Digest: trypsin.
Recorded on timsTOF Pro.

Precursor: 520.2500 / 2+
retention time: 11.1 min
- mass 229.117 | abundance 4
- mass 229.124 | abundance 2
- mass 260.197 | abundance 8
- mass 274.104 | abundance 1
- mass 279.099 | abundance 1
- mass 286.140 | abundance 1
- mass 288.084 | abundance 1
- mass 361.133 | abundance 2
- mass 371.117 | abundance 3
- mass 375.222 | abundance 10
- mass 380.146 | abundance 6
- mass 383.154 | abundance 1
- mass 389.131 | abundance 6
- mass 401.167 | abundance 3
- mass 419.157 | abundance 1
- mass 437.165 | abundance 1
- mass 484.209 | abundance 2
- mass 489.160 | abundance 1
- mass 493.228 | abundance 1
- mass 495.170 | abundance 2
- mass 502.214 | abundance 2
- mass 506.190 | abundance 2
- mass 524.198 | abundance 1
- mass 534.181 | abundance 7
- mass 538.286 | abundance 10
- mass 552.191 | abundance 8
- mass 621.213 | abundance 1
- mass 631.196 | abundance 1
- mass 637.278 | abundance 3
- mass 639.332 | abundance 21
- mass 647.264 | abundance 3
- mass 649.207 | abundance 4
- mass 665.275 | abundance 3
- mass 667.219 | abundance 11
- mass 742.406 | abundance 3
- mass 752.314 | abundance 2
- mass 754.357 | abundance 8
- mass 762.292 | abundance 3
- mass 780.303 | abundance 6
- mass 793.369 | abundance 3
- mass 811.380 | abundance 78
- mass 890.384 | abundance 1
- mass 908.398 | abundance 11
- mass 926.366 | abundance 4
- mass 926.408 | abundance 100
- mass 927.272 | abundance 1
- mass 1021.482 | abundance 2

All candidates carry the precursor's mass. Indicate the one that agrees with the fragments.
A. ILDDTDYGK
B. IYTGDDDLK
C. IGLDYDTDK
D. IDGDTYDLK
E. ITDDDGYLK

D
How many b and y ions does each candidate match? 1 for A, 5 for B, 1 for C, 13 for D and 3 for E.

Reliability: 99%
Fragment matches:
926.41 y8
811.38 y7
639.33 y5
908.40 y8-18
375.22 y3
538.29 y4
754.36 y6
260.20 y2
389.13 DGDT internal
780.30 b7
380.15 DTY internal
229.12 b2
665.28 b6
793.37 y7-18
647.26 b6-18
401.17 b4
762.29 b7-18
637.28 a6
495.17 DTYD internal
502.21 b5
286.14 b3
437.17 GDTY internal
279.10 YD internal
288.08 DGD internal
493.23 TYDL internal
383.15 b4-18
274.10 GDT internal